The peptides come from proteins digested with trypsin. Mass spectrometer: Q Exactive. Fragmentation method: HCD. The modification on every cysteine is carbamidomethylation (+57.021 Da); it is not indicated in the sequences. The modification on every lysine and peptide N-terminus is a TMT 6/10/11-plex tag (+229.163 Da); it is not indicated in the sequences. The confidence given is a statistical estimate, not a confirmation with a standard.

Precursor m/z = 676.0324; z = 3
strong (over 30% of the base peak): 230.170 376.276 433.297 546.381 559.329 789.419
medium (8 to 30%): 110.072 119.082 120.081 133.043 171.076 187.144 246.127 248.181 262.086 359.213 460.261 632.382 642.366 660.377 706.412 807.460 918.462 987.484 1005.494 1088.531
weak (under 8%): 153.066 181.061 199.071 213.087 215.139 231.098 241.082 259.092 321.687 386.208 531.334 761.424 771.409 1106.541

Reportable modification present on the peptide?
Nope.

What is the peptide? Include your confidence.
1. ETVTEESTITCLGK: 99%

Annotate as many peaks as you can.
immonium C(cam) (133.043), TI-CO internal (187.144), TE-H2O internal (213.087), TI internal (215.139), whole tag (230.170), TE internal (231.098), EE-H2O internal (241.082), EE internal (259.092), TC internal (262.086), b1 (359.213), y1 (376.276), y2 (433.297), b2 (460.261), a3 (531.334), y3 (546.381), b3 (559.329), a4 (632.382), b4-H2O (642.366), b4 (660.377), y4 (706.412), a5 (761.424), b5-H2O (771.409), b5 (789.419), y5 (807.460), b6 (918.462), b7-H2O (987.484), b7 (1005.494), b8-H2O (1088.531), b8 (1106.541)

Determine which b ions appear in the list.
b1, b2, b3, b4, b5, b6, b7 and b8.

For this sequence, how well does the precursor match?
With a calculated m/z of 676.0308, the error comes to +2.4 ppm.

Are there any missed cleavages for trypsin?
There are none.